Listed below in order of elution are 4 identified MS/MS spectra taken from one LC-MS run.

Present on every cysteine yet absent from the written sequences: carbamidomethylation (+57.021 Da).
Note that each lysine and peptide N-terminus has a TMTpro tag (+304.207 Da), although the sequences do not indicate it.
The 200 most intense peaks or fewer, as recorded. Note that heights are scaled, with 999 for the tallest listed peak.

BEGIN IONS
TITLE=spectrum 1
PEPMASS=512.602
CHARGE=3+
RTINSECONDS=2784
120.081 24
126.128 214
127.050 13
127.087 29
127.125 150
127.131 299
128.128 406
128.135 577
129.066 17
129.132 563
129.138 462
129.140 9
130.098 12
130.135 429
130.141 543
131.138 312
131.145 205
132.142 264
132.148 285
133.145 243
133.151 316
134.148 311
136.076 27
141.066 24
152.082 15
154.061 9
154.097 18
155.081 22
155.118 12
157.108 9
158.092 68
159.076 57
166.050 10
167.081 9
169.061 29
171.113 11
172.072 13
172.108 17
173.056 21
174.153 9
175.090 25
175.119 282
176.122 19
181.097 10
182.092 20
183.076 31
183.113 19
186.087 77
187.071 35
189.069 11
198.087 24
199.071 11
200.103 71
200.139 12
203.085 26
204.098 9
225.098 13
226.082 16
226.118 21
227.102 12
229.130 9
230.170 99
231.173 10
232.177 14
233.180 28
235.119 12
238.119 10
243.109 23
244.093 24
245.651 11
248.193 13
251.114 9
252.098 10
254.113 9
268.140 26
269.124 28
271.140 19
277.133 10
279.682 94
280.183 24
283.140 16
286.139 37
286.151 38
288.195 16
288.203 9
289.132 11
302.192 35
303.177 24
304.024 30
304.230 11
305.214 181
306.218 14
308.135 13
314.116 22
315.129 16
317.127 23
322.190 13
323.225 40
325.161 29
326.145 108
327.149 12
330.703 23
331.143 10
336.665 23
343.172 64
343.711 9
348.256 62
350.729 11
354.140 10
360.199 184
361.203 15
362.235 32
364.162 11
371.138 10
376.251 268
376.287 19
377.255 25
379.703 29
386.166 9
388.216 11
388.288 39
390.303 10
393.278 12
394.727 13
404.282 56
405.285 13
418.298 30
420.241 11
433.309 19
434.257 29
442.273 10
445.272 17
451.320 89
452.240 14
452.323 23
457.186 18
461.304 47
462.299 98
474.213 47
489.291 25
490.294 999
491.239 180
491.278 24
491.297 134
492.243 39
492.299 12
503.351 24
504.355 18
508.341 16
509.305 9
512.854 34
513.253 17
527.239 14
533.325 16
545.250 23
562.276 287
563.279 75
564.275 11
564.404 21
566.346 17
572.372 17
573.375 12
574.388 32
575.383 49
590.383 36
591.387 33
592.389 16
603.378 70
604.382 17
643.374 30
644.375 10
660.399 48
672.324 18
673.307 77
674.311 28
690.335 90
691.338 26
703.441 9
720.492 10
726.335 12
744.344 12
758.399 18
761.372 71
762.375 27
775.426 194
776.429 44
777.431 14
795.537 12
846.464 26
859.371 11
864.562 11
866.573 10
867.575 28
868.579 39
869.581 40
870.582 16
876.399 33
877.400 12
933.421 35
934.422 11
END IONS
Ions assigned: [(175.119, "y1"), (303.177, "y2"), (360.199, "y3"), (491.239, "y4"), (562.276, "y5"), (690.335, "y6"), (761.372, "y7"), (876.399, "y8"), (933.421, "y9"), (376.251, "b1"), (490.294, "b2"), (603.378, "b3"), (660.399, "b4"), (775.426, "b5"), (846.464, "b6"), (157.108, "y1-H2O"), (158.092, "y1-NH3"), (286.151, "y2-NH3"), (343.172, "y3-NH3"), (474.213, "y4-NH3"), (545.250, "y5-NH3"), (673.307, "y6-NH3"), (744.344, "y7-NH3"), (859.371, "y8-NH3"), (643.374, "b4-NH3"), (758.399, "b5-NH3"), (348.256, "a1"), (462.299, "a2"), (575.383, "a3"), (159.076, "DA-CO internal"), (171.113, "IG internal"), (172.108, "AQ-CO internal"), (173.056, "GD internal"), (175.090, "AM-CO internal"), (186.087, "GQ internal"), (187.071, "DA internal"), (189.069, "MG internal"), (200.103, "AQ internal"), (203.085, "AM internal"), (244.093, "GDA internal"), (271.140, "AQA internal"), (286.139, "IGD internal"), (315.129, "DAQ internal"), (317.127, "MGQ internal"), (331.143, "QAM internal"), (386.166, "DAQA internal"), (305.214, "intact tag"), (126.128, "reporter ion"), (127.125, "reporter ion"), (127.131, "reporter ion"), (128.128, "reporter ion"), (128.135, "reporter ion"), (129.132, "reporter ion"), (129.138, "reporter ion"), (129.140, "reporter ion"), (130.135, "reporter ion"), (130.141, "reporter ion"), (131.138, "reporter ion"), (131.145, "reporter ion"), (132.142, "reporter ion"), (132.148, "reporter ion"), (133.145, "reporter ion"), (133.151, "reporter ion"), (134.148, "reporter ion"), (176.122, "y1 13C"), (306.218, "intact tag 13C"), (361.203, "y3 13C"), (377.255, "b1 13C"), (491.297, "b2 13C"), (492.243, "y4 13C"), (492.299, "b2 13C2"), (563.279, "y5 13C"), (604.382, "b3 13C"), (644.375, "b4-NH3 13C"), (674.311, "y6-NH3 13C"), (691.338, "y6 13C"), (762.375, "y7 13C"), (776.429, "b5 13C"), (777.431, "b5 13C2"), (877.400, "y8 13C"), (934.422, "y9 13C")]
Putative peptide: ANIGDAQAMGQR, confident, 99%
Species: Rattus norvegicus

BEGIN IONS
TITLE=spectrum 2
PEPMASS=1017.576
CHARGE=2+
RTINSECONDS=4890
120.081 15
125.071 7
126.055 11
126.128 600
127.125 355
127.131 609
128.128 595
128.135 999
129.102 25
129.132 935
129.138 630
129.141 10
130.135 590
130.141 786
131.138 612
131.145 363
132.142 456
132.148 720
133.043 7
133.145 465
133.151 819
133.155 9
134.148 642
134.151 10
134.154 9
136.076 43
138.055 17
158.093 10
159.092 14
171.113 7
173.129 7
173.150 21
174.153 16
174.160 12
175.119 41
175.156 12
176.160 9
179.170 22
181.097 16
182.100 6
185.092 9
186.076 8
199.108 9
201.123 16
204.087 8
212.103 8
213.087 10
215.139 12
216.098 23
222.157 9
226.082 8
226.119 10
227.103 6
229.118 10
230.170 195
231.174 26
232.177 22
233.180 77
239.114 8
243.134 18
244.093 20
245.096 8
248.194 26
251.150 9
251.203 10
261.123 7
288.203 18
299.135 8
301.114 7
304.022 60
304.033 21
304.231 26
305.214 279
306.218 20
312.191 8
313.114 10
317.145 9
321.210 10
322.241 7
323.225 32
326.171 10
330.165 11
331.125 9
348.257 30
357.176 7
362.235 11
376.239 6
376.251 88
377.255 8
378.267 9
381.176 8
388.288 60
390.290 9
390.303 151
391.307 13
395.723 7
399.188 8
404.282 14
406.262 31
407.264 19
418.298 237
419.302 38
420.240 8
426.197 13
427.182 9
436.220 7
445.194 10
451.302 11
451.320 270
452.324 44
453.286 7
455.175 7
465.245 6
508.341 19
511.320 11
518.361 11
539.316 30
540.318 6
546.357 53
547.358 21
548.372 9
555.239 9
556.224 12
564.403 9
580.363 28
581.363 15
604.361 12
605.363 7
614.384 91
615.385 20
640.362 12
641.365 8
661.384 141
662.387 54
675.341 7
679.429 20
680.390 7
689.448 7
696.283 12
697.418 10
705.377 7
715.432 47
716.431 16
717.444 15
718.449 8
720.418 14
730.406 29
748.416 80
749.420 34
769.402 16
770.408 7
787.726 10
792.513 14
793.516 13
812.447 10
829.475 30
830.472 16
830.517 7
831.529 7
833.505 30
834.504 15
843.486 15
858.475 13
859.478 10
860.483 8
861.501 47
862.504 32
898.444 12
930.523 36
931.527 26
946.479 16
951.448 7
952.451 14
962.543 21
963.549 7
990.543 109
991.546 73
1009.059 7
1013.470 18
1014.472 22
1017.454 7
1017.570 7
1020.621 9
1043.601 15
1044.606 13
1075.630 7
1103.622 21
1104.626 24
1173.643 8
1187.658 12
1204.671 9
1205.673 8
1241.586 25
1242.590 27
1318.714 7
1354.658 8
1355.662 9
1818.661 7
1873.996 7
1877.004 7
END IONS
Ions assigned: [(451.320, "y1"), (614.384, "y2"), (715.432, "y3"), (829.475, "y4"), (930.523, "y5"), (1043.601, "y6"), (418.298, "b1"), (546.357, "b2"), (661.384, "b3"), (748.416, "b4"), (861.501, "b5"), (990.543, "b6"), (1103.622, "b7"), (1204.671, "b8"), (1318.714, "b9"), (697.418, "y3-H2O"), (812.447, "y4-NH3"), (730.406, "b4-H2O"), (843.486, "b5-H2O"), (1187.658, "b8-NH3"), (390.303, "a1"), (518.361, "a2"), (720.418, "a4"), (833.505, "a5"), (962.543, "a6"), (1075.630, "a7"), (173.129, "SL-CO internal"), (201.123, "SL internal"), (215.139, "IT internal"), (216.098, "TN internal"), (243.134, "LE internal"), (244.093, "QD internal"), (299.135, "TNT-H2O internal"), (313.114, "QDS-H2O internal"), (317.145, "TNT internal"), (330.165, "SLE internal"), (331.125, "QDS internal"), (445.194, "DSLE internal"), (136.076, "imm Y"), (305.214, "intact tag"), (126.128, "reporter ion"), (127.125, "reporter ion"), (127.131, "reporter ion"), (128.128, "reporter ion"), (128.135, "reporter ion"), (129.132, "reporter ion"), (129.138, "reporter ion"), (129.141, "reporter ion"), (130.135, "reporter ion"), (130.141, "reporter ion"), (131.138, "reporter ion"), (131.145, "reporter ion"), (132.142, "reporter ion"), (132.148, "reporter ion"), (133.145, "reporter ion"), (133.151, "reporter ion"), (133.155, "reporter ion"), (134.148, "reporter ion"), (134.151, "reporter ion"), (134.154, "reporter ion"), (245.096, "QD internal 13C"), (306.218, "intact tag 13C"), (391.307, "a1 13C"), (419.302, "b1 13C"), (452.324, "y1 13C"), (547.358, "b2 13C"), (615.385, "y2 13C"), (662.387, "b3 13C"), (716.431, "y3 13C"), (749.420, "b4 13C"), (830.472, "y4 13C"), (834.504, "a5 13C"), (862.504, "b5 13C"), (931.527, "y5 13C"), (963.549, "a6 13C"), (991.546, "b6 13C"), (1044.606, "y6 13C"), (1104.626, "b7 13C"), (1205.673, "b8 13C")]
Putative peptide: IQDSLEITNTYK at M+1, confident, 99%
Species: Rattus norvegicus

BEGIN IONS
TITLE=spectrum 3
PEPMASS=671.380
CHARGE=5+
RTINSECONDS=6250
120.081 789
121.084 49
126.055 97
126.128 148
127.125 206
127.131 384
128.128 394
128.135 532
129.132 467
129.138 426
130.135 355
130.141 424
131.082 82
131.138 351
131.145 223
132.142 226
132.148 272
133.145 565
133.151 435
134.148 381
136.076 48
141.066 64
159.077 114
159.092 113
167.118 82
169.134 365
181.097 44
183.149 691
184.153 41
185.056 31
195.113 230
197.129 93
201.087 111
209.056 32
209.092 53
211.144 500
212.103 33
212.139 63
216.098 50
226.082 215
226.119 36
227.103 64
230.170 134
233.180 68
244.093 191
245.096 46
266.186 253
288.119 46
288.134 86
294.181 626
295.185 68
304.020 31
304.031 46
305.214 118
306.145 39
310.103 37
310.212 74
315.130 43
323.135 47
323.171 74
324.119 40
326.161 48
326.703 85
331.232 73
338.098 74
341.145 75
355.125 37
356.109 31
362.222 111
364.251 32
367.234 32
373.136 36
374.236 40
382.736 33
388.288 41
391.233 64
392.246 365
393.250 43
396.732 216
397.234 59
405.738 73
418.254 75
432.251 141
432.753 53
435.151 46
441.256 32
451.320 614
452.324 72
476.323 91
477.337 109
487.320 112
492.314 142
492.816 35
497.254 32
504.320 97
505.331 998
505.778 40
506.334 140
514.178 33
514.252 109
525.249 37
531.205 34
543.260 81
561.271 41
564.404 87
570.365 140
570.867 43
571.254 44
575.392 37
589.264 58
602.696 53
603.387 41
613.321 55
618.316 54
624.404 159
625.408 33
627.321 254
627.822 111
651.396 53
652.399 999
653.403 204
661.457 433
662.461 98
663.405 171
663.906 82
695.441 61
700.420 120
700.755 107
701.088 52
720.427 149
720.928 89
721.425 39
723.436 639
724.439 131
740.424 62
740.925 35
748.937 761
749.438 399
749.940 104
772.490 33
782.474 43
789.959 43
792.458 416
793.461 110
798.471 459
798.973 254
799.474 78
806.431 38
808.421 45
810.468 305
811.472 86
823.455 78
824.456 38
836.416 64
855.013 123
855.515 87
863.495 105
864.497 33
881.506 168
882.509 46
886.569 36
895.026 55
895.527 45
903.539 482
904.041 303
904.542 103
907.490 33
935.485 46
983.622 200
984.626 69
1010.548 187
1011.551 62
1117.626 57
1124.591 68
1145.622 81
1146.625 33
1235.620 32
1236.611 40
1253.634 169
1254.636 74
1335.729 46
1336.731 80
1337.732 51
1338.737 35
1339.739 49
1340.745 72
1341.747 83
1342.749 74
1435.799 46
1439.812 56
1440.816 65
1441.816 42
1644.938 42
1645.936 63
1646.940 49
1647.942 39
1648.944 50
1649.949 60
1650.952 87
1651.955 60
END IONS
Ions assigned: [(451.320, "y1"), (564.404, "y2"), (661.457, "y3"), (331.232, "y3++"), (886.569, "y5"), (983.622, "y6"), (492.314, "y6++"), (570.365, "y7++"), (663.405, "y8++"), (720.427, "y9++"), (748.937, "y10++"), (798.471, "y11++"), (855.013, "y12++"), (903.539, "y13++"), (602.696, "y13+++"), (700.420, "y16+++"), (392.246, "b1"), (505.331, "b2"), (652.399, "b3"), (723.436, "b4"), (810.468, "b5"), (881.506, "b6"), (1010.548, "b7"), (1124.591, "b8"), (1253.634, "b9"), (772.490, "y4-NH3"), (740.424, "y10-NH3++"), (789.959, "y11-NH3++"), (895.026, "y13-NH3++"), (1341.747, "y22-H2O++"), (487.320, "b2-H2O"), (792.458, "b5-H2O"), (863.495, "b6-H2O"), (1235.620, "b9-H2O"), (1236.611, "b9-NH3"), (364.251, "a1"), (477.337, "a2"), (624.404, "a3"), (695.441, "a4"), (782.474, "a5"), (131.082, "AS-CO internal"), (141.066, "AS-H2O internal"), (159.077, "AS internal"), (167.118, "PP-CO internal"), (169.134, "PV-CO internal"), (183.149, "PL-CO internal"), (195.113, "PP internal"), (197.129, "PV internal"), (201.087, "AE internal"), (209.092, "EP-H2O internal"), (211.144, "PL internal"), (216.098, "EN-CO internal"), (226.082, "EN-H2O internal"), (226.119, "PQ internal"), (227.103, "EP internal"), (244.093, "EN internal"), (288.119, "SAE internal"), (288.134, "FAS-H2O internal"), (294.181, "PPV internal"), (306.145, "FAS internal"), (310.212, "VPL internal"), (315.130, "AEN internal"), (323.135, "NEP-H2O internal"), (323.171, "PPQ internal"), (341.145, "NEP internal"), (355.125, "ENE-H2O internal"), (367.234, "PLVG internal"), (373.136, "ENE internal"), (391.233, "PPVP internal"), (504.320, "PPVPL internal"), (506.334, "PVPLV internal"), (514.252, "GNWR internal"), (603.387, "PPVPLV internal"), (120.081, "imm F"), (159.092, "imm W"), (305.214, "intact tag"), (126.128, "reporter ion"), (127.125, "reporter ion"), (127.131, "reporter ion"), (128.128, "reporter ion"), (128.135, "reporter ion"), (129.132, "reporter ion"), (129.138, "reporter ion"), (130.135, "reporter ion"), (130.141, "reporter ion"), (131.138, "reporter ion"), (131.145, "reporter ion"), (132.142, "reporter ion"), (132.148, "reporter ion"), (133.145, "reporter ion"), (133.151, "reporter ion"), (134.148, "reporter ion"), (121.084, "imm F 13C"), (184.153, "PL-CO internal 13C"), (245.096, "EN internal 13C"), (295.185, "PPV internal 13C"), (393.250, "b1 13C"), (452.324, "y1 13C"), (492.816, "y6++ 13C"), (570.867, "y7++ 13C"), (625.408, "a3 13C"), (653.403, "b3 13C"), (662.461, "y3 13C"), (663.906, "y8++ 13C"), (700.755, "y16+++ 13C"), (701.088, "y16+++ 13C2"), (720.928, "y9++ 13C"), (721.425, "y9++ 13C2"), (724.439, "b4 13C"), (740.925, "y10-NH3++ 13C"), (749.438, "y10++ 13C"), (749.940, "y10++ 13C2"), (793.461, "b5-H2O 13C"), (798.973, "y11++ 13C"), (799.474, "y11++ 13C2"), (811.472, "b5 13C"), (855.515, "y12++ 13C"), (864.497, "b6-H2O 13C"), (882.509, "b6 13C"), (895.527, "y13-NH3++ 13C"), (904.041, "y13++ 13C"), (904.542, "y13++ 13C2"), (984.626, "y6 13C"), (1011.551, "b7 13C"), (1254.636, "b9 13C")]
Putative peptide: SLFASAENEPPVPLVGNWRPPQPIK at M+1, confident, 99%
Species: Rattus norvegicus

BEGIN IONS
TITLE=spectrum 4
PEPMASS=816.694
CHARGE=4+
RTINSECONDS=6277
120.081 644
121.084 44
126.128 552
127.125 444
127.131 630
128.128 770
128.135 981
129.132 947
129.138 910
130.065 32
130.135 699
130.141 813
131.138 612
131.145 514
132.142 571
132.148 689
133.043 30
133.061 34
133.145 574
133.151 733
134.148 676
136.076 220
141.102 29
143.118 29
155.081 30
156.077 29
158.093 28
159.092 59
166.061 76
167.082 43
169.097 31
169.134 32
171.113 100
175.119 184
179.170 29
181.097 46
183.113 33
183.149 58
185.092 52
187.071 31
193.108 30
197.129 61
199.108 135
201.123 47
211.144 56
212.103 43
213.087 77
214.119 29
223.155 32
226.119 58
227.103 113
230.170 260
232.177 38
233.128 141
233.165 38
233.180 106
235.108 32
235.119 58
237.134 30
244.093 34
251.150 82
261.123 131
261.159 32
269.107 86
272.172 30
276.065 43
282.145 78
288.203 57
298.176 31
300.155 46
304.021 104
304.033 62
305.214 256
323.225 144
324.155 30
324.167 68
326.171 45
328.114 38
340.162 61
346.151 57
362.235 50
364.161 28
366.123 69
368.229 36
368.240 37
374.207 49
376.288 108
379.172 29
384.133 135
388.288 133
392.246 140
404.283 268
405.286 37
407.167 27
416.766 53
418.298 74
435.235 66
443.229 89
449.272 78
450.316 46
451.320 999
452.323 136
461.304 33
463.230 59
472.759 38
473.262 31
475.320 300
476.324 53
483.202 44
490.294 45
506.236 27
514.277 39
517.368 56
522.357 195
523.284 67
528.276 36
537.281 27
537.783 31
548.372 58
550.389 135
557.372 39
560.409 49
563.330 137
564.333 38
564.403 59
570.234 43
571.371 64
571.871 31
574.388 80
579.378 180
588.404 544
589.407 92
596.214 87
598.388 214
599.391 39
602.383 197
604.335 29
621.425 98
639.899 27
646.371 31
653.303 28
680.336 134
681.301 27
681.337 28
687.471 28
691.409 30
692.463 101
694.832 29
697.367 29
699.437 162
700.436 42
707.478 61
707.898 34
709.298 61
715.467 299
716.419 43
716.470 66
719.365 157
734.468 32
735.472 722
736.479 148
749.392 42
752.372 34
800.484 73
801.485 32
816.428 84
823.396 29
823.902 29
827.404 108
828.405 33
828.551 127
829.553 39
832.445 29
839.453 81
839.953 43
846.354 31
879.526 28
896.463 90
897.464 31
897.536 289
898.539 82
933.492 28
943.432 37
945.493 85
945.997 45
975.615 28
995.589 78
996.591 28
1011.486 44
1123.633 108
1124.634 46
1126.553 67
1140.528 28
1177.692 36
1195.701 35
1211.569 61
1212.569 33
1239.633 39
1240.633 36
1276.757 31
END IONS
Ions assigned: [(451.320, "y1"), (598.388, "y2"), (699.437, "y3"), (800.484, "y4"), (897.536, "y5"), (449.272, "y5++"), (1123.633, "y7"), (404.283, "b1"), (475.320, "b2"), (588.404, "b3"), (735.472, "b4"), (995.589, "b6"), (1195.701, "b8"), (716.419, "b10++"), (839.453, "b12++"), (945.493, "b14++"), (879.526, "y5-H2O"), (1177.692, "b8-H2O"), (1276.757, "b9-H2O"), (376.288, "a1"), (560.409, "a3"), (707.478, "a4"), (171.113, "PT-CO internal"), (181.097, "PT-H2O internal"), (183.113, "LS-H2O internal"), (185.092, "DP-CO internal"), (199.108, "PT internal"), (201.123, "LS internal"), (213.087, "DP internal"), (223.155, "IH-CO internal"), (227.103, "PE internal"), (233.128, "PY-CO internal"), (233.165, "LF-CO internal"), (235.119, "HP internal"), (237.134, "VH internal"), (251.150, "IH internal"), (261.123, "PY internal"), (261.159, "LF internal"), (269.107, "HM internal"), (282.145, "PTT-H2O internal"), (300.155, "PTT internal"), (324.155, "PEP internal"), (324.167, "SVH internal"), (326.171, "PDI internal"), (328.114, "DPD internal"), (346.151, "HPE-H2O internal"), (364.161, "HPE internal"), (374.207, "PYL internal"), (384.133, "HMD internal"), (463.230, "PDIH internal"), (483.202, "VHMD internal"), (697.367, "PYLSVH internal"), (120.081, "imm F"), (136.076, "imm Y"), (305.214, "intact tag"), (126.128, "reporter ion"), (127.125, "reporter ion"), (127.131, "reporter ion"), (128.128, "reporter ion"), (128.135, "reporter ion"), (129.132, "reporter ion"), (129.138, "reporter ion"), (130.135, "reporter ion"), (130.141, "reporter ion"), (131.138, "reporter ion"), (131.145, "reporter ion"), (132.142, "reporter ion"), (132.148, "reporter ion"), (133.145, "reporter ion"), (133.151, "reporter ion"), (134.148, "reporter ion"), (121.084, "imm F 13C"), (405.286, "b1 13C"), (452.323, "y1 13C"), (476.324, "b2 13C"), (589.407, "b3 13C"), (599.391, "y2 13C"), (700.436, "y3 13C"), (736.479, "b4 13C"), (801.485, "y4 13C"), (839.953, "b12++ 13C"), (898.539, "y5 13C"), (945.997, "b14++ 13C"), (996.591, "b6 13C"), (1124.634, "y7 13C")]
Putative peptide: VALFPYLSVHMDPDIHPEPTTFK at M+1, confident, 99%

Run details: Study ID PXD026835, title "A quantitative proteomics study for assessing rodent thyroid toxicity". The sample under study is from Rattus norvegicus. Proteins were cut into peptides with trypsin. The instrument was Q Exactive HF, and the fragmentation method was HCD.